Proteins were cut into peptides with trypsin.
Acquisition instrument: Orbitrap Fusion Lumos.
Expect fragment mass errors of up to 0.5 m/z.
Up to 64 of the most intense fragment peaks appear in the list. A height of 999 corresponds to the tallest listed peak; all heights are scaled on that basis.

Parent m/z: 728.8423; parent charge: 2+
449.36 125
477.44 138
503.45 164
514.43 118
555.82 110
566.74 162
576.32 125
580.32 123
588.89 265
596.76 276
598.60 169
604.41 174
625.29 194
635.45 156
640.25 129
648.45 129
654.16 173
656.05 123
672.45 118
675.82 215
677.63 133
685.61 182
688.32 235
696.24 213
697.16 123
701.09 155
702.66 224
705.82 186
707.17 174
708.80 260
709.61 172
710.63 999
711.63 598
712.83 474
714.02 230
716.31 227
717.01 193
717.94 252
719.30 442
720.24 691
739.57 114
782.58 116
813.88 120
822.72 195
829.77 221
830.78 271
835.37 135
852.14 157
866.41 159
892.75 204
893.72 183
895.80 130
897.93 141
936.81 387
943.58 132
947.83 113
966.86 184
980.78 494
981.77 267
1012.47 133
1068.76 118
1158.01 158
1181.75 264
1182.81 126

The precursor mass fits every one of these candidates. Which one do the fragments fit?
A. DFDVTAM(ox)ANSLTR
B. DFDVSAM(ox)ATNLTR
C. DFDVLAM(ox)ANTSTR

Candidate B. b and y ions matched in the spectrum: 5 for A, 11 for B and 3 for C.

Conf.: near certain, 99%
Peak identities:
a4+	449.36
b4+	477.44
y4+	503.45
y5+	604.41
b6+	635.45
prec-H2O++	720.24
b7+	782.58
y7+	822.72
y9+	980.78
y9+ isotope	981.77
b10+	1068.76
b11+	1181.75
b11+ isotope	1182.81